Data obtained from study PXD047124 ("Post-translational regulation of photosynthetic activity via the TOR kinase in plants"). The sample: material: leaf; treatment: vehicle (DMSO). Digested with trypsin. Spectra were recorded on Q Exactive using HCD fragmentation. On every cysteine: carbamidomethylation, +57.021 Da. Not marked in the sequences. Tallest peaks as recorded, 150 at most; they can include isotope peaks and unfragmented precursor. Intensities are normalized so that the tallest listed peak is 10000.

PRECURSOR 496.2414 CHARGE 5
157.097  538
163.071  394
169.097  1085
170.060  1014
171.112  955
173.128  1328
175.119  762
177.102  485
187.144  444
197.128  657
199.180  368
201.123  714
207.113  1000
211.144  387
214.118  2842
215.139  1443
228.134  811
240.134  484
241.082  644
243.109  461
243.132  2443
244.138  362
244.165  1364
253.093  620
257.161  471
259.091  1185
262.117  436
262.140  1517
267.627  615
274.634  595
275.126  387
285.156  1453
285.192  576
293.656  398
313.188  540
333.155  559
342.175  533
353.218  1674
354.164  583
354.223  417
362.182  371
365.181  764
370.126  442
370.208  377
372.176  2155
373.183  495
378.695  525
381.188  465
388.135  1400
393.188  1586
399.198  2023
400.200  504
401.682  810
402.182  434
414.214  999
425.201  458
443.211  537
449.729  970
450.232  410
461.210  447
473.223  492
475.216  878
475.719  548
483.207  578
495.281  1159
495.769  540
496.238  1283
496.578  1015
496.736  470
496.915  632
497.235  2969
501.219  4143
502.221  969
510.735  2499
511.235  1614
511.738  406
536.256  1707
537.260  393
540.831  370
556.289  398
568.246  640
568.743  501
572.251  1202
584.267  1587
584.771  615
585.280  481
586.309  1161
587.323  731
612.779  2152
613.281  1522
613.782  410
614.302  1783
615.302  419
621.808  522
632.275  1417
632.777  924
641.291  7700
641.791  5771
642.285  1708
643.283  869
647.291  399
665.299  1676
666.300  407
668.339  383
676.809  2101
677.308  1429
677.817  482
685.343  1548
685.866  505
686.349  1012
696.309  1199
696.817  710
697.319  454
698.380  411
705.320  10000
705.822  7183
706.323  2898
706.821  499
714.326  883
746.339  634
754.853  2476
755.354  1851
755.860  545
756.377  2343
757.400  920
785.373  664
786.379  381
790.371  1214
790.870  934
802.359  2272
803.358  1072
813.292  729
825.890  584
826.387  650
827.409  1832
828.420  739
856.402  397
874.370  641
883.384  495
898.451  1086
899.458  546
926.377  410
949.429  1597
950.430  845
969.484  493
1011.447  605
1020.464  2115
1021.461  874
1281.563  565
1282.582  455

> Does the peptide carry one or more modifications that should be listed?
Nope.

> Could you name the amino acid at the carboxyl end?
It is lysine (K).

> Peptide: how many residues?
24 amino acid residues.

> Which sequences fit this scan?
- IEEEIAAAAAVGAGGFAFHEHHDK, very high, 99%

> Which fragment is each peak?
mz,ion
157.097,int VG
171.112,int AV
214.118,int AAA
215.139,a2
228.134,int AVG
241.082,int EE-H2O
243.109,int GAGG
243.132,b2
244.138,b2 13C
253.093,int HD
259.091,int EE
262.117,int GGF
262.140,y2
275.126,int HH
285.156,int AAAA
313.188,int AAAV
333.155,y5++
354.164,b3-H2O
370.126,int EEE-H2O
372.176,b3
373.183,b3 13C
381.188,y3-H2O
388.135,int EEE
399.198,y3
400.200,y3 13C
401.682,y6++
402.182,y6++ 13C
443.211,int EEIA
473.223,a4
475.216,y7++
475.719,y7++ 13C
483.207,b4-H2O
496.238,precursor^5
501.219,b4
502.221,b4 13C
510.735,y8++
511.235,y8++ 13C
511.738,y8++ 13C2
536.256,y4
537.260,y4 13C
584.267,y9++
584.771,y9++ 13C
586.309,a5
612.779,y10++
613.281,y10++ 13C
613.782,y10++ 13C2
614.302,b5
615.302,b5 13C
641.291,y11++
641.791,y11++ 13C
647.291,y5-H2O
665.299,y5
666.300,y5 13C
676.809,y12++
677.308,y12++ 13C
685.343,b6
686.349,b6 13C
696.309,y13-H2O++
696.817,y13-H2O++ 13C
697.319,y13-H2O++ 13C2
705.320,y13++
705.822,y13++ 13C
706.323,y13++ 13C2
706.821,y13++ 13C3
746.339,y14-NH3++
754.853,y14++
755.354,y14++ 13C
755.860,y14++ 13C2
756.377,b7
790.371,y15++
790.870,y15++ 13C
802.359,y6
803.358,y6 13C
825.890,y16++
826.387,y16++ 13C
827.409,b8
828.420,b8 13C
898.451,b9
899.458,b9 13C
949.429,y7
950.430,y7 13C
969.484,b10
1020.464,y8
1021.461,y8 13C
1281.563,y11

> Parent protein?
Abscisic stress-ripening protein 2 (LOC104229871, A0A1U7WUB5, Nicotiana sylvestris), residues 68 to 91 (shared; other genes: 2).

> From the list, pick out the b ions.
b2, b3, b4, b5, b6, b7, b8, b9 and b10.

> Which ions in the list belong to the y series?
y2, y3, y4, y5, y6, y7, y8, y9, y10, y11, y12, y13, y14, y15 and y16.

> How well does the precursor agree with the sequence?
The calculated m/z is 496.2427, so the error is -2.6 ppm.